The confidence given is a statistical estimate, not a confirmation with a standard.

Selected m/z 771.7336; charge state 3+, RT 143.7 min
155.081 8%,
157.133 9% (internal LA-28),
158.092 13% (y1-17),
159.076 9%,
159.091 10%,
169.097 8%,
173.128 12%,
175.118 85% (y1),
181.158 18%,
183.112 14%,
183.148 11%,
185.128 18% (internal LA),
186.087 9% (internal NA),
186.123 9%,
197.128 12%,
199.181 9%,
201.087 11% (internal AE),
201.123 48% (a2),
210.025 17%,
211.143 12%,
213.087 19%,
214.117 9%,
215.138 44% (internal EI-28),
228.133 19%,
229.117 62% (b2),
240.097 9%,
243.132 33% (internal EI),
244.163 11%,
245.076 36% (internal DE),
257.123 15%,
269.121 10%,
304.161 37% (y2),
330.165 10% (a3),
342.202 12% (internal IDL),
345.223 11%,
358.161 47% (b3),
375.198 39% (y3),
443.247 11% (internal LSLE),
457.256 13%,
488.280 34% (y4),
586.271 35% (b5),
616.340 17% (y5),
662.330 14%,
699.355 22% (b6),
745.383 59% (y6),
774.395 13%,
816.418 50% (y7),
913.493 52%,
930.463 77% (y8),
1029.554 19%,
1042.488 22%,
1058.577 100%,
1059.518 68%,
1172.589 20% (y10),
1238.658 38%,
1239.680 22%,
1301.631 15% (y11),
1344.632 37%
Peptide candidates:
1) LDEIDLLSLEIENAEQLAER 99%
PTMs: none
Protein: Membrane fusion protein (MFP) family protein (SPO1994, Q5LRX7)
Position in protein: 186-205
Species: Ruegeria pomeroyi

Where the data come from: The study's record names Alteromonas macleodii and Ruegeria pomeroyi DSS-3. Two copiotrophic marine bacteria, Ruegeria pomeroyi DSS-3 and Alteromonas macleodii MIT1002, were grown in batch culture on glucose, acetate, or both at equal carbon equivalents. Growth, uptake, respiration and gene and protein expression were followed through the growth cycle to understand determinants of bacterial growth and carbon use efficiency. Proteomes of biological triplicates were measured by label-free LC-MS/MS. The protease used was trypsin. The experiment used Orbitrap Fusion as its mass spectrometer.